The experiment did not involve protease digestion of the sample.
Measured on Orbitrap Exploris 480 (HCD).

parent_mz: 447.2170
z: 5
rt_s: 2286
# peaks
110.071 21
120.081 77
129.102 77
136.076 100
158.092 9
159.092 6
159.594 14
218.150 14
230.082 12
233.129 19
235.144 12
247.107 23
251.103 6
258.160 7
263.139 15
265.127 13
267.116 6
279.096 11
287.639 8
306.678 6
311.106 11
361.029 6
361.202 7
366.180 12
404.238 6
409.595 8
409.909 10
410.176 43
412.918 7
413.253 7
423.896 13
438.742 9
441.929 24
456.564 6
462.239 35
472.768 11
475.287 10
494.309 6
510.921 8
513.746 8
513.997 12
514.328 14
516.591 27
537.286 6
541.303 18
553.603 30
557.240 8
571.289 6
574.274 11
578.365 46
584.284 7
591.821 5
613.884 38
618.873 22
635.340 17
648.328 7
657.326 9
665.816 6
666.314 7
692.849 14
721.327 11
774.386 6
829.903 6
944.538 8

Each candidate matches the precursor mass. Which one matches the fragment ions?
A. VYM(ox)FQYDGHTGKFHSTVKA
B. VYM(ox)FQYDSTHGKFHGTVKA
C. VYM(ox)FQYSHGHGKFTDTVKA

B, sequence VYM(ox)FQYDSTHGKFHGTVKA. The b and y ions that match come to 10 for A, 17 for B and 8 for C.

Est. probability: 99%
What each peak is:
- imm(Y), 136.076
- imm(F), 120.081
- b3, 410.176
- y13+++, 462.239
- y14+++, 516.591
- imm(H), 110.071
- y10++, 541.303
- y12++, 635.340
- b2, 263.139
- y13++, 692.849
- y2, 218.150
- y12+++, 423.896
- a2, 235.144
- internal YM(ox), 311.106
- y9++, 472.768
- internal YD, 279.096
- y5, 475.287
- b4, 557.240
- y9, 944.538
- y10+++, 361.202
- y14++, 774.386
- y15-NH3++, 829.903
- internal YD-CO, 251.103
- y6++, 306.678
- y11++, 591.821